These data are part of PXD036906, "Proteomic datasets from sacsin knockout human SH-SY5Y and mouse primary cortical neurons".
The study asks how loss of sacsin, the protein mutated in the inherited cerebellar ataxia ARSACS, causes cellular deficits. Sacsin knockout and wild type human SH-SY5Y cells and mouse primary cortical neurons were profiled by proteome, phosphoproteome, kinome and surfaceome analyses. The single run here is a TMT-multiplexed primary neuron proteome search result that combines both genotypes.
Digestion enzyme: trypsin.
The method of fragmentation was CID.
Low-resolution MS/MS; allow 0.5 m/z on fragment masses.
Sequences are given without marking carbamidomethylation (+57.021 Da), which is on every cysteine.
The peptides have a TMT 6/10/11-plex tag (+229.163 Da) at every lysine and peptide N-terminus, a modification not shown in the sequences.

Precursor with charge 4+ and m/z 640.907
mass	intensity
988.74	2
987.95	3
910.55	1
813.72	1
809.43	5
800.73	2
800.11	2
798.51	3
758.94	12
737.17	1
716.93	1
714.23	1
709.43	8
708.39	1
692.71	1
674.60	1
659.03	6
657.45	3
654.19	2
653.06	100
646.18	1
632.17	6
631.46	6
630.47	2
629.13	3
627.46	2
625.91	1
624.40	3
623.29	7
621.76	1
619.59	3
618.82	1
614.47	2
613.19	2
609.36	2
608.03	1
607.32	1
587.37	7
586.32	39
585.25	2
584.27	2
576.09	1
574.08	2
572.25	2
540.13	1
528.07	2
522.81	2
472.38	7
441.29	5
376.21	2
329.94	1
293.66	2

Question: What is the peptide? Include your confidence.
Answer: GLVSGFVSGITGIVTKPIK (prob. 99%)

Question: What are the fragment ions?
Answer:
m/z 522.81: y5^2+
m/z 629.13: y7^2+
m/z 657.45: y8^2+
m/z 653.06: b12^2+
m/z 709.43: b13^2+
m/z 809.43: b15^2+
m/z 586.32: y3 or b4
m/z 758.94: b14^2+ or y18^3+